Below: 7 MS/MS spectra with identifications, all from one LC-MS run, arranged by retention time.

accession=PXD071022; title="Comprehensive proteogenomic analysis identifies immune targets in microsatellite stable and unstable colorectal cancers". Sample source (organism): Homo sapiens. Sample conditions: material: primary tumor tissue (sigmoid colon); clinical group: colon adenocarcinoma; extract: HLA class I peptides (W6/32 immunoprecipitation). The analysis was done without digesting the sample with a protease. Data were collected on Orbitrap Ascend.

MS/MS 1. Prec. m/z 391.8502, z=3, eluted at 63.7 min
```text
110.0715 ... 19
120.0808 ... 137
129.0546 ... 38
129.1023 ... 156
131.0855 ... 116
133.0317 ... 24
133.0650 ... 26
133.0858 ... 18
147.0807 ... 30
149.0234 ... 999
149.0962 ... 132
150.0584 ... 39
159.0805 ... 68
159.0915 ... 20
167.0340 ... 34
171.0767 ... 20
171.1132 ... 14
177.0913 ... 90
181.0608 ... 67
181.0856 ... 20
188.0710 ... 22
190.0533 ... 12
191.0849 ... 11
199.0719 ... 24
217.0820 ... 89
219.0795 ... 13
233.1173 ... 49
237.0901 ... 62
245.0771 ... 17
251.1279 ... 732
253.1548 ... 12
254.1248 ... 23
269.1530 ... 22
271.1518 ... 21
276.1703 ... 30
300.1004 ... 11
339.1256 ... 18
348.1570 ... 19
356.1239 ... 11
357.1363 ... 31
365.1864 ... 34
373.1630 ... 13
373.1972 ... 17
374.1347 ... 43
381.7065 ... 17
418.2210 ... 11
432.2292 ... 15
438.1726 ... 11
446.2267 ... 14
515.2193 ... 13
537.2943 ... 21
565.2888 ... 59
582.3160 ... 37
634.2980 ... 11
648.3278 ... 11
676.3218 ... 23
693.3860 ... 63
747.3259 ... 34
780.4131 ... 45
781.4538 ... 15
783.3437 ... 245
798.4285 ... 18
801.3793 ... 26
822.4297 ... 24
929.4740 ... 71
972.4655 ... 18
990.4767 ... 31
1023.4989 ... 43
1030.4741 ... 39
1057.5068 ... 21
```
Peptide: DENRFFKSM [probable, 90%]
Mods: none | Protein: E3 ubiquitin-protein ligase TRIM31 (TRIM31, Q9BZY9) | Residues: 304-312 | Precursor neutral mass: 1172.529 Da | Residues whose order the peaks leave open: D1-E2, N3-R4
Peak annotations: 120.0808 -> immonium F | 150.0584 -> y1+ | 217.0820 -> a2+ | 219.0795 -> y2-H2O+ | 237.0901 -> y2+ | 245.0771 -> b2+ | 348.1570 -> y3-NH3+ | 365.1864 -> y3+ | 515.2193 -> b4+ | 929.4740 -> y7+

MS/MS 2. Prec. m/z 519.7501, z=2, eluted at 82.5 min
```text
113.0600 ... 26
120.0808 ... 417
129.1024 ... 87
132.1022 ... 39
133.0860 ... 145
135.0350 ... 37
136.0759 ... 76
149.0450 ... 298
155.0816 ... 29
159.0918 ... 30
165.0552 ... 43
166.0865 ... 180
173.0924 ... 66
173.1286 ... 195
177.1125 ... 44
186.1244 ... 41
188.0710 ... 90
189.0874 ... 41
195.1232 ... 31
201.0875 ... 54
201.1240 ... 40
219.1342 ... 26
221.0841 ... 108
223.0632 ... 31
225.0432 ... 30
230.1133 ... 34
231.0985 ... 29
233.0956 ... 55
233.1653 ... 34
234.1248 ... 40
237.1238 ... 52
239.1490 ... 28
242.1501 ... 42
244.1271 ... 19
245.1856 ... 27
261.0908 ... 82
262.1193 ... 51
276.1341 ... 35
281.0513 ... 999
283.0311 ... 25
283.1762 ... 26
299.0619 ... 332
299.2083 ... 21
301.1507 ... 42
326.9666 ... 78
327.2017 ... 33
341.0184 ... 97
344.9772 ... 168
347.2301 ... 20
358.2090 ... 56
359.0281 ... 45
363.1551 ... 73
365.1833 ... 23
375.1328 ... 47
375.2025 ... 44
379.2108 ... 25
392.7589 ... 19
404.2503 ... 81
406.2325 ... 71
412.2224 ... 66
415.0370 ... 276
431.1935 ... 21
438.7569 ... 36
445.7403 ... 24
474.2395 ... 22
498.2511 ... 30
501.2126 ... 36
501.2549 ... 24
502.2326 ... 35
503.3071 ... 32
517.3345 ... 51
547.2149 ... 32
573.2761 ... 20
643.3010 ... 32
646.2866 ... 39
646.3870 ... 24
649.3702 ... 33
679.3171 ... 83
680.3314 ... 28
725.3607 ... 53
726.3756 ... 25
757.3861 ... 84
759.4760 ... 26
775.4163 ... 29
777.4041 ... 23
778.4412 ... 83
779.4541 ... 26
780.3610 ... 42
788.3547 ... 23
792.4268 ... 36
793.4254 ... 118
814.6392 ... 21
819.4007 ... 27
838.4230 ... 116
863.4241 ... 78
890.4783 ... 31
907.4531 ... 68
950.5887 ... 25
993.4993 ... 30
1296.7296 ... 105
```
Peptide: AEMGLATQAF [probable, 90%]
Mods: none | Protein: Protein transport protein Sec16A (SEC16A, O15027) | Residues: 1814-1823 | Precursor neutral mass: 1037.486 Da | Residues whose order the peaks leave open: A1-E2, M3-L5
Peak annotations: 120.0808 -> immonium F | 166.0865 -> y1+ | 173.0924 -> a2+ | 201.0875 -> b2+ | 237.1238 -> y2+ | 365.1833 -> y3+ | 474.2395 -> a5+ | 502.2326 -> b5+ | 573.2761 -> b6+ | 838.4230 -> y8+

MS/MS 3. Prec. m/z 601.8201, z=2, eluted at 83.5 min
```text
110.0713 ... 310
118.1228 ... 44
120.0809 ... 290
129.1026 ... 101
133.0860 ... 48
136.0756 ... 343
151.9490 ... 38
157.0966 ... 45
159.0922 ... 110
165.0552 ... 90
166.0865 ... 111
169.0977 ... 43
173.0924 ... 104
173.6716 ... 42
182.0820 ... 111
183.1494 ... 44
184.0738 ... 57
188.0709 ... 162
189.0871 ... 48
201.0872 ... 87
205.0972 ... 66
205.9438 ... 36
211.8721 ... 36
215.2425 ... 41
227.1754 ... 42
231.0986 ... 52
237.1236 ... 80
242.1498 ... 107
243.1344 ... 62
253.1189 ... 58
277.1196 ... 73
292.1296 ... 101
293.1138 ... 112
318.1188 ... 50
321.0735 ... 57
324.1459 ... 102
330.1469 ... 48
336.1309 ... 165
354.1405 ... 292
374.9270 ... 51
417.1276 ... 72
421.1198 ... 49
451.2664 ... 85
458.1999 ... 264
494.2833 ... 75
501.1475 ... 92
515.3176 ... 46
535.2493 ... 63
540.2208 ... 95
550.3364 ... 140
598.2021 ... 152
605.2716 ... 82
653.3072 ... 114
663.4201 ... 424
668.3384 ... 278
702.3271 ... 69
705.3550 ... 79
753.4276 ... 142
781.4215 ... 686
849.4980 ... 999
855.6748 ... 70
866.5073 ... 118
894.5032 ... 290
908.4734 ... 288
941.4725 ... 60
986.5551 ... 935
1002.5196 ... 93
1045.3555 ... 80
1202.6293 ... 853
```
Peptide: SEHWLVRIY [confident, 99%]
Mods: none | Protein: Dolichyl-diphosphooligosaccharide--protein glycosyltransferase subunit STT3B (STT3B, Q8TCJ2) | Residues: 762-770 | Precursor neutral mass: 1201.626 Da | Residues whose order the peaks leave open: S1-E2
Peak annotations: 110.0713 -> immonium H | 136.0756 -> immonium Y | 159.0922 -> immonium W | 182.0820 -> y1+ | 189.0871 -> a2+ | 324.1459 -> int(HW) | 336.1309 -> b3-H2O+ | 354.1405 -> b3+ | 451.2664 -> y3+ | 540.2208 -> b4+ | 550.3364 -> y4+ | 653.3072 -> b5+ | 663.4201 -> y5+ | 849.4980 -> y6+ | 908.4734 -> b7+ | 986.5551 -> y7+ | 1202.6293 -> precursor+

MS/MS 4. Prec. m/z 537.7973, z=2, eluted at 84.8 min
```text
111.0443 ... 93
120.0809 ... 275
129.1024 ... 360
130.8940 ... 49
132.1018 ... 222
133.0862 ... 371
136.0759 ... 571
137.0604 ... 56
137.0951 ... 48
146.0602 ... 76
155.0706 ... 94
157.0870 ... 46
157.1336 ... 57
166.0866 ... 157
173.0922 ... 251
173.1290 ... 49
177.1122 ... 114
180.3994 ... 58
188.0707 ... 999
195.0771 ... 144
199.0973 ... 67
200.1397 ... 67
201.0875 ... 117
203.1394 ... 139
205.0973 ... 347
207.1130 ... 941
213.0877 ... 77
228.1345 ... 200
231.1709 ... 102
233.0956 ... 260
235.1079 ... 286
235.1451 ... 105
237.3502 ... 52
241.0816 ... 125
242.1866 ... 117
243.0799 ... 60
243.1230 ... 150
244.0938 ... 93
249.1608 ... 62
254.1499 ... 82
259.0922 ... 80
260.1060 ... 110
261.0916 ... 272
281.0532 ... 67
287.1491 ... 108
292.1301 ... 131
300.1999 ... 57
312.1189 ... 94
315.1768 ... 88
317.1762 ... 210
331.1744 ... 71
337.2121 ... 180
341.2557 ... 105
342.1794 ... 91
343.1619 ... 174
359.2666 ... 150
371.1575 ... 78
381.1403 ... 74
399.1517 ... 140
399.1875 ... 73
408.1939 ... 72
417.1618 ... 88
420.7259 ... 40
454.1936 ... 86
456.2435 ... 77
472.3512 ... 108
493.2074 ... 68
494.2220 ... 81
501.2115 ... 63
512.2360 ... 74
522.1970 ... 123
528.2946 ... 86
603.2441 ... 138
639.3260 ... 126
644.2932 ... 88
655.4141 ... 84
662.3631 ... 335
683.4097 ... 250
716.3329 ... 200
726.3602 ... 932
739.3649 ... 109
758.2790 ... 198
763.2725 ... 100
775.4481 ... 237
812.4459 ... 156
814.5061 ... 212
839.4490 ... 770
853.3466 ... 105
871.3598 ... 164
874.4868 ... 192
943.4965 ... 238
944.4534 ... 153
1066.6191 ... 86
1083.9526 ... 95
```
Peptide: MENEVLKVL [probable, 90%]
Mods: none | Protein: Fatty acid CoA ligase Acsl3 (ACSL3, O95573) | Residues: 654-662 | Precursor neutral mass: 1073.580 Da | Residues whose order the peaks leave open: M1-E2, N3-V5
Peak annotations: 132.1018 -> y1+ | 231.1709 -> y2+ | 233.0956 -> a2+ | 243.0799 -> b2-H2O+ | 261.0916 -> b2+ | 341.2557 -> y3-H2O+ | 359.2666 -> y3+ | 472.3512 -> y4+ | 603.2441 -> b5+ | 716.3329 -> b6+ | 814.5061 -> y7+ | 943.4965 -> b8+

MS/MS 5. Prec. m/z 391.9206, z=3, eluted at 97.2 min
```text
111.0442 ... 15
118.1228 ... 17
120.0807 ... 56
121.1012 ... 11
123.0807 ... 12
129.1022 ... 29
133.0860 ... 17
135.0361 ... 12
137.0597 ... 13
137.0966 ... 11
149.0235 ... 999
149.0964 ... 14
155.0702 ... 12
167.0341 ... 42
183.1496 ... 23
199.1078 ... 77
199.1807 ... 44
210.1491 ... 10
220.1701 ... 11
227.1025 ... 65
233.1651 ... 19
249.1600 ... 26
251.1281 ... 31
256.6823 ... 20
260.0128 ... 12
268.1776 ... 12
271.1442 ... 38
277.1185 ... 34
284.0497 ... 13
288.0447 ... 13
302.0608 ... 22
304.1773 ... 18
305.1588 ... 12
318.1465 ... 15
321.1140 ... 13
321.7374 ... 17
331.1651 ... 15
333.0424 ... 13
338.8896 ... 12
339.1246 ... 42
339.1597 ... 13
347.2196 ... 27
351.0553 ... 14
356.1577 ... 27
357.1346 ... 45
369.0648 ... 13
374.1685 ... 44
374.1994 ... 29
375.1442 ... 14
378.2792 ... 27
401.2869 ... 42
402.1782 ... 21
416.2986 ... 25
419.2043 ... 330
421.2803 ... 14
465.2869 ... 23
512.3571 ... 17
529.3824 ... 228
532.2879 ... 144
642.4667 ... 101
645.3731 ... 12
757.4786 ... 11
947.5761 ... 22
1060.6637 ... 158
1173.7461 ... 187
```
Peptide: RFDLLKRIL [confident, 99%]
Mods: none | Protein: CASP8 and FADD-like apoptosis regulator (CFLAR, O15519) | Residues: 64-72 | Precursor neutral mass: 1172.740 Da | Residues whose order the peaks leave open: R1-F2
Peak annotations: 120.0807 -> immonium F | 256.6823 -> y4-NH3++ | 304.1773 -> b2+ | 321.7374 -> y5++ | 378.2792 -> y6++ | 401.2869 -> y3+ | 402.1782 -> b3-NH3+ | 419.2043 -> b3+ | 465.2869 -> b7++ | 512.3571 -> y4-NH3+ | 529.3824 -> y4+ | 532.2879 -> b4+ | 642.4667 -> y5+ | 645.3731 -> b5+ | 1173.7461 -> precursor+

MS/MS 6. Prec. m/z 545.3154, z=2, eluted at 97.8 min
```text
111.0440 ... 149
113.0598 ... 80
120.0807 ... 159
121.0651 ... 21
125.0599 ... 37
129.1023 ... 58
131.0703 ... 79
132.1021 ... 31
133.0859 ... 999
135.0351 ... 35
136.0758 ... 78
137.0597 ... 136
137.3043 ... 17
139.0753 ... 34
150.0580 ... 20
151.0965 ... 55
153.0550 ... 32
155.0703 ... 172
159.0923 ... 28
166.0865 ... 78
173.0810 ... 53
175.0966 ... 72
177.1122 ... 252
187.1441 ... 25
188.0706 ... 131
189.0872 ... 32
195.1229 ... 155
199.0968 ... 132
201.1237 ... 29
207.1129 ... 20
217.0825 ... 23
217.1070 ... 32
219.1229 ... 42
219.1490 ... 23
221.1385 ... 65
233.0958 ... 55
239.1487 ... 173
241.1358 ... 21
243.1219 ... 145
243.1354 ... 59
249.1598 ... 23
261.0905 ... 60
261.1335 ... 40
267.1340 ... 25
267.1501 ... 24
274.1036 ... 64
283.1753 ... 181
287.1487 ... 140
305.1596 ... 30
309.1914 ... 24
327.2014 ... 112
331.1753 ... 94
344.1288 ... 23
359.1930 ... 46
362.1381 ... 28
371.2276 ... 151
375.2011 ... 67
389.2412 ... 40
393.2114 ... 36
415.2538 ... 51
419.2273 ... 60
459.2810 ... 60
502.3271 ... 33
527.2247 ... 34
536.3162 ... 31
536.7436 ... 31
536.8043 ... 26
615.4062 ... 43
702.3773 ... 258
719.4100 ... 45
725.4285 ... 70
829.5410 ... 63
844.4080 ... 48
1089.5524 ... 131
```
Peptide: METLILKEL [probable, 90%]
Mods: none | Protein: G2/mitotic-specific cyclin-B2 (CCNB2, O95067) | Residues: 249-257 | Precursor neutral mass: 1088.616 Da | Residues whose order the peaks leave open: M1-E2
Peak annotations: 132.1021 -> y1+ | 233.0958 -> a2+ | 243.1354 -> y2-H2O+ | 261.0905 -> b2+ | 344.1288 -> b3-H2O+ | 362.1381 -> b3+ | 371.2276 -> y3-H2O+ | 389.2412 -> y3+ | 415.2538 -> b7++ | 502.3271 -> y4+ | 536.3162 -> precursor-H2O++ | 536.8043 -> precursor-NH3++ | 615.4062 -> y5+ | 829.5410 -> y7+

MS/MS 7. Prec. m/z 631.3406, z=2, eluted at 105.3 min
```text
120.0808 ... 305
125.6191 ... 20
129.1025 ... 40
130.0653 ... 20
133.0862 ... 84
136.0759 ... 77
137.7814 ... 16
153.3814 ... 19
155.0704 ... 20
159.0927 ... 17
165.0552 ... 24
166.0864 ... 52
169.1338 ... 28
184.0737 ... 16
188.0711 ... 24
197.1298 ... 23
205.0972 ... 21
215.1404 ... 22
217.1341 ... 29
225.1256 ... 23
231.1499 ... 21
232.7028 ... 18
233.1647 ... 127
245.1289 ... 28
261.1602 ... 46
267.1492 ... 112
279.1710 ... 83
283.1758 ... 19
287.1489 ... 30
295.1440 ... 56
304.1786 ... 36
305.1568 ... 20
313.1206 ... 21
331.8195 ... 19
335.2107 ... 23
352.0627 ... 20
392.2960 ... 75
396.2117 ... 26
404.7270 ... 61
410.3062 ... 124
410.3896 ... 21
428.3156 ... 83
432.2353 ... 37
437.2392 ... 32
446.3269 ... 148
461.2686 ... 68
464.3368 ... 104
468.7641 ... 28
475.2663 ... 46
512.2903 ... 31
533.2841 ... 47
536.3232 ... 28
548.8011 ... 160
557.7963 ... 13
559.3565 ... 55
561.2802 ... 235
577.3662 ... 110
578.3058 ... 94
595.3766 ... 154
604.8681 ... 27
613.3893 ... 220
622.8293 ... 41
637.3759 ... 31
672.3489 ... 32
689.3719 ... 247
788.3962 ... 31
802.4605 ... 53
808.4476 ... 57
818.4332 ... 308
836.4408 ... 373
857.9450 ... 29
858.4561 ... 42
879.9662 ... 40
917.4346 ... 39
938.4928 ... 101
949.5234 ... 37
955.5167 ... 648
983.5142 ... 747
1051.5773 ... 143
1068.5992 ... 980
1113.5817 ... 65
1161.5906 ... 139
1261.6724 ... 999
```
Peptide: RFQEKFFIF [confident, 99%]
Mods: none | Protein: E3 SUMO-protein ligase PIAS2 (PIAS2, O75928) | Residues: 173-181 | Precursor neutral mass: 1260.667 Da | Residues whose order the peaks leave open: R1-F2
Peak annotations: 120.0808 -> immonium F | 166.0864 -> y1+ | 261.1602 -> y2-H2O+ | 279.1710 -> y2+ | 287.1489 -> b2-NH3+ | 304.1786 -> b2+ | 432.2353 -> b3+ | 533.2841 -> a4+ | 536.3232 -> int(KFFI) | 548.8011 -> b8++ | 561.2802 -> b4+ | 622.8293 -> precursor-NH3++ | 672.3489 -> b5-NH3+ | 689.3719 -> b5+ | 808.4476 -> a6+ | 818.4332 -> b6-H2O+ | 836.4408 -> b6+ | 955.5167 -> a7+ | 983.5142 -> b7+ | 1261.6724 -> precursor+